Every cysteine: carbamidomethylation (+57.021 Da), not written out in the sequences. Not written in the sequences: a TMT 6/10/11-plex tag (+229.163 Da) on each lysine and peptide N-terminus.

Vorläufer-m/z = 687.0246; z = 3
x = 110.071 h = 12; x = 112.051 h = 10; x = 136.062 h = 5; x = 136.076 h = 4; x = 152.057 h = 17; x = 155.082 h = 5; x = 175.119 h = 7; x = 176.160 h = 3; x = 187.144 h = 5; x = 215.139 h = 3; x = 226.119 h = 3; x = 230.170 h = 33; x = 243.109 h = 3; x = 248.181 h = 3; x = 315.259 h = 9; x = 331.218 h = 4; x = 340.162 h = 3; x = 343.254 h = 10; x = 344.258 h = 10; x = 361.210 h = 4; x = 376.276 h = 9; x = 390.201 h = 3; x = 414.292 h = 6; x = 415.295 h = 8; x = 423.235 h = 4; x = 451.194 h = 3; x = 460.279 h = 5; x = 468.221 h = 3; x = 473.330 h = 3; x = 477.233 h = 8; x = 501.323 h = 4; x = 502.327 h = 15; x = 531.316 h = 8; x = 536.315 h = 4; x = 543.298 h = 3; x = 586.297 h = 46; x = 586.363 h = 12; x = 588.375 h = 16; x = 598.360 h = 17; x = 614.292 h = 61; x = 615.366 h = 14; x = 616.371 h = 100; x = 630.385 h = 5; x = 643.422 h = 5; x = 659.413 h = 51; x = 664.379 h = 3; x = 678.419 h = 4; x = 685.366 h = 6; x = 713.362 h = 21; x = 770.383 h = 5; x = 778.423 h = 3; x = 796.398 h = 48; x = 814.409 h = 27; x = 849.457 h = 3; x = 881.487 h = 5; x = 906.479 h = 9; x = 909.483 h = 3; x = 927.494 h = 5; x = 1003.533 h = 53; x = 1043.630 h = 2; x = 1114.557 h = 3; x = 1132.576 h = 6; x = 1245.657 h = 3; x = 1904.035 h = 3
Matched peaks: 110.071 -> Imm-H, 155.082 -> internal-PG, 175.119 -> y1, 187.144 -> internal-TL-CO, 215.139 -> internal-TL, 226.119 -> internal-PGA, 230.170 -> cleaved tag, 243.109 -> internal-NQ, 340.162 -> internal-PGAN, 390.201 -> b1, 423.235 -> y3, 468.221 -> internal-PGANQ, 477.233 -> b2, 536.315 -> y4, 586.297 -> a3, 614.292 -> b3, 664.379 -> y5, 685.366 -> a4, 713.362 -> b4, 778.423 -> y6, 796.398 -> b5-H2O, 814.409 -> b5, 849.457 -> y7, 906.479 -> y8, 909.483 -> b6-H2O, 927.494 -> b6, 1003.533 -> y9, 1114.557 -> y10-H2O, 1132.576 -> y10, 1245.657 -> y11
Matches:
  CSHVTLEPGANQITFR	very strong, 99%
Modified residues: only the fixed ones; Formula: C86[13C]4H144N25[15N]O27S; Monoisotopic mass: 2058.0519 Da; Share of listed intensity explained: 51%; Source protein: Trafficking protein particle complex subunit 10 (TRAPPC10, P48553); Location: 729-744; Organism: Homo sapiens; Measured neutral mass: 2058.052 Da; Residues the ladder does not order: T14-F15

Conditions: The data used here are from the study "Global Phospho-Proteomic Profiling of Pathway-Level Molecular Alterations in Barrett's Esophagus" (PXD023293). organism=Homo sapiens. Sample details: material: esophageal biopsy; multiplexed: Barrett's esophagus, paired adjacent normal and non-Barrett's control biopsies. enzyme=trypsin. Instrument: Q Exactive HF-X. Multiply charged fragments may be listed at their singly charged m/z, since the data were charge-deconvoluted.